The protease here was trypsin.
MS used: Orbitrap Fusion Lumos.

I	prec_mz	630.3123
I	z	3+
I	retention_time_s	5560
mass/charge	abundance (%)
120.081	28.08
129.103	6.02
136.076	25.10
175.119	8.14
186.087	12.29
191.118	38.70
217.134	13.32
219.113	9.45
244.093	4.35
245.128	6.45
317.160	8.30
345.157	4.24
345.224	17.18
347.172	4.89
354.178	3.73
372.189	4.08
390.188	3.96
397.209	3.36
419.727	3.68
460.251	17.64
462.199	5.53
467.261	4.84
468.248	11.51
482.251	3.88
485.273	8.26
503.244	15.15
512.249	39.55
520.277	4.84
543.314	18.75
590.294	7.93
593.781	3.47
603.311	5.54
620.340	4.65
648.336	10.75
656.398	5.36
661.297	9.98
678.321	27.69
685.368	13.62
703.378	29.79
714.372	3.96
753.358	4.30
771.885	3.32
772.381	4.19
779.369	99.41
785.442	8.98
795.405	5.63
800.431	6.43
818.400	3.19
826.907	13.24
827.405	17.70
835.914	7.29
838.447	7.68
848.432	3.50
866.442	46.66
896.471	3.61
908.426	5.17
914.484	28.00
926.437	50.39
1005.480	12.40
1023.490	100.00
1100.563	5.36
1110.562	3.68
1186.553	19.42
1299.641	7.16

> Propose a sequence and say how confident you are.
AFQDKLYPFTW[+31.9898]DAVR [0.90]

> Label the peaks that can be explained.
y1: 175.119
y3: 345.224
y4: 460.251
y5: 678.321
y6: 779.369
y6++: 390.188
y7: 926.437
y8: 1023.490
y8++: 512.249
y9: 1186.553
y9++: 593.781
y10: 1299.641
y11++: 714.372
y12++: 771.885
y13++: 835.914
b2: 219.113
b3: 347.172
b4: 462.199
b5: 590.294
b6: 703.378
b7: 866.442
b8++: 482.251
b9: 1110.562
y5-NH3: 661.297
y7-H2O: 908.426
y8-H2O: 1005.480
y8-H2O++: 503.244
y13-H2O++: 826.907
y13-NH3++: 827.405
b6-H2O: 685.368
b7-H2O: 848.432
a2: 191.118
a7: 838.447
int PF-CO: 217.134
int QD: 244.093
int PF: 245.128
int QDK: 372.189
int QDKL: 485.273
int DKLY: 520.277
Imm-F: 120.081
Imm-Y: 136.076
y12++ isotope: 772.381

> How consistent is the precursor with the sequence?
The error is -0.3 ppm relative to the theoretical m/z of 630.3125.